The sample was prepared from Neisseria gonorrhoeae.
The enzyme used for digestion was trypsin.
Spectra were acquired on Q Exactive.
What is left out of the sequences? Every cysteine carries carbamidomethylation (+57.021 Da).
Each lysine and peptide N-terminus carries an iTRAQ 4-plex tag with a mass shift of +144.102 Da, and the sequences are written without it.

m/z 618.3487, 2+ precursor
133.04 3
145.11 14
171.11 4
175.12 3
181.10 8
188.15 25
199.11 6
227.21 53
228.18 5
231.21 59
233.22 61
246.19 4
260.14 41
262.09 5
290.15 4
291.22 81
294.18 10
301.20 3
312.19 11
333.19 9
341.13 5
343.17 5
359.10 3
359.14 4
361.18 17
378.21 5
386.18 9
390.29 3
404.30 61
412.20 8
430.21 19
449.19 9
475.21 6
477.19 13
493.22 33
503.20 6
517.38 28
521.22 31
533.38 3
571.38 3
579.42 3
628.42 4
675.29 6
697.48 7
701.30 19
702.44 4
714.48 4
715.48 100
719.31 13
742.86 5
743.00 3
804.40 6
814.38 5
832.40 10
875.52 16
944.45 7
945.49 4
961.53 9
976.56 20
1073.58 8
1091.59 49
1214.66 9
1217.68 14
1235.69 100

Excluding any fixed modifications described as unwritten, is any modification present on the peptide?
No, nothing to report.

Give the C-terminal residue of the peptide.
Lysine (K)

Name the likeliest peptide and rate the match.
DTCPTLLK
How sure: firm, 99%

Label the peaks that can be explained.
y1 at 291.22, y2 at 404.30, y3 at 517.38, y5 at 715.48, y6 at 875.52, y7 at 976.56, b1 at 260.14, b2 at 361.18, b3 at 521.22, b5 at 719.31, b6 at 832.40, b7 at 945.49, y5-H2O at 697.48, b2-H2O at 343.17, b3-H2O at 503.20, b5-H2O at 701.30, a2 at 333.19, a3 at 493.22, a6 at 804.40, p at 1235.69, int(PT-CO) at 171.11, int(PT-H2O) at 181.10, int(PT) at 199.11, int(TC) at 262.09, int(PTL-H2O) at 294.18, int(PTL) at 312.19, int(TCP-H2O) at 341.13, int(TCP) at 359.14, immonium C(cam) at 133.04, tag ion at 145.11

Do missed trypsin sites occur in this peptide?
It has none.

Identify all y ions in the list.
y1, y2, y3, y5, y6 and y7.

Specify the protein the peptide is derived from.
Bifunctional (P)ppGpp synthetase II and guanosine-3',5'-bis pyrophosphate 3'-pyrophosphohydrolase (spoT, A0AAQ1E6N3), residues 613 to 620 (shared; other genes: 1).